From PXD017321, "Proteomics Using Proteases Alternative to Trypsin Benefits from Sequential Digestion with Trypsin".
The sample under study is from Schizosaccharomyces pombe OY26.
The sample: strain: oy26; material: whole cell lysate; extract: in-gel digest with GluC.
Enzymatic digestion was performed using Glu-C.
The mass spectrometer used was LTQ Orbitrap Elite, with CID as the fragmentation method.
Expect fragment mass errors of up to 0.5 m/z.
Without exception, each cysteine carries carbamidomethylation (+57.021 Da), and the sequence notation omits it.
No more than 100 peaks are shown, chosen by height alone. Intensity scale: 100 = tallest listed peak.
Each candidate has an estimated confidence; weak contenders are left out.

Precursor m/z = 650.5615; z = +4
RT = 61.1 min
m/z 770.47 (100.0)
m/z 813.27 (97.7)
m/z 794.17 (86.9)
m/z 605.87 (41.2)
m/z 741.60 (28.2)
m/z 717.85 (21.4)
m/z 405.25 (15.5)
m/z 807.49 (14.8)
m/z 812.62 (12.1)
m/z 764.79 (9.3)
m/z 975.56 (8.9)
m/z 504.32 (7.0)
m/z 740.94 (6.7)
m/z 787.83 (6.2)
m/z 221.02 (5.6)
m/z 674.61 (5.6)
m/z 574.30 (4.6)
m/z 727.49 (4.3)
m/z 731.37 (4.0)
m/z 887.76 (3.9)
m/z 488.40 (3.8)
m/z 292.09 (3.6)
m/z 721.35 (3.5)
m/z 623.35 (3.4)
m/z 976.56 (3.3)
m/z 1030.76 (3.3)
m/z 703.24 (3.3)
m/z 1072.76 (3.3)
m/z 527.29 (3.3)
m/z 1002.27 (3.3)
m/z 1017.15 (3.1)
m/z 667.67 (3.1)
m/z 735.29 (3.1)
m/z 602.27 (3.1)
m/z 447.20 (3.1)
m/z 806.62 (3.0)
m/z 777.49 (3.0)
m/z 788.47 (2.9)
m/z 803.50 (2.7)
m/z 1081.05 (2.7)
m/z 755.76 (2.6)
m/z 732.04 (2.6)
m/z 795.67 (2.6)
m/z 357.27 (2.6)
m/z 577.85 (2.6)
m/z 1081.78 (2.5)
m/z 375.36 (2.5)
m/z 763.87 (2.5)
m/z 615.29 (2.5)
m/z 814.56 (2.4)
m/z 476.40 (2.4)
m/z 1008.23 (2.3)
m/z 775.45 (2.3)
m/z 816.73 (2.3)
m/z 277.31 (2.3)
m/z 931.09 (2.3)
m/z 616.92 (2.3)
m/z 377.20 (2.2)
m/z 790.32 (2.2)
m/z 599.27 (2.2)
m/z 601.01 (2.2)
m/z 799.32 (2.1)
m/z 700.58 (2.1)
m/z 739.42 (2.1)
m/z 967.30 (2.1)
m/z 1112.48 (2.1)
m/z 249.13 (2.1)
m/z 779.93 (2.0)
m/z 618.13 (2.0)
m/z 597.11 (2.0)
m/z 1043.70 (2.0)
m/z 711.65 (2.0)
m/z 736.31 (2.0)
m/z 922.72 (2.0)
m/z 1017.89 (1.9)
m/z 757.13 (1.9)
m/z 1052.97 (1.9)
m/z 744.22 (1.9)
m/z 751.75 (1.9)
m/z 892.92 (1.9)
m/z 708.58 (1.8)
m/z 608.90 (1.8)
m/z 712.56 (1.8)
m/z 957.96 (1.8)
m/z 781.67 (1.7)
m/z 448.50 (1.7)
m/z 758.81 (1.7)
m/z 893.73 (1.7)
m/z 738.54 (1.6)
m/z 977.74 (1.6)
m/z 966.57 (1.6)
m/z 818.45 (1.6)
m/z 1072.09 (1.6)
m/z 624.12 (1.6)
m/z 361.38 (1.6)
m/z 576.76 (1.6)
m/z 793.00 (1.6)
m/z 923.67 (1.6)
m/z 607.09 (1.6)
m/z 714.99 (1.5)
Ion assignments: 377.20 y3, 777.49 y7, 975.56 y9, 1112.48 y10, 790.32 y14^2+, 770.47 y21^3+, 794.17 y22^3+, 221.02 b2, 292.09 b3, 813.27 b15^2+, 976.56 y9 13C
Peptide call: YGASAEDVARVCHAHPTLSEATKE [0.99]
Molecular formula: C109H171N33O39S; Monoisotopic mass: 2598.2133 Da; Precursor error: +1.4 ppm; Intensity explained: 47%; Cleavages seen: 7 of 23; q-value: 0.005; Protein's organism: Schizosaccharomyces pombe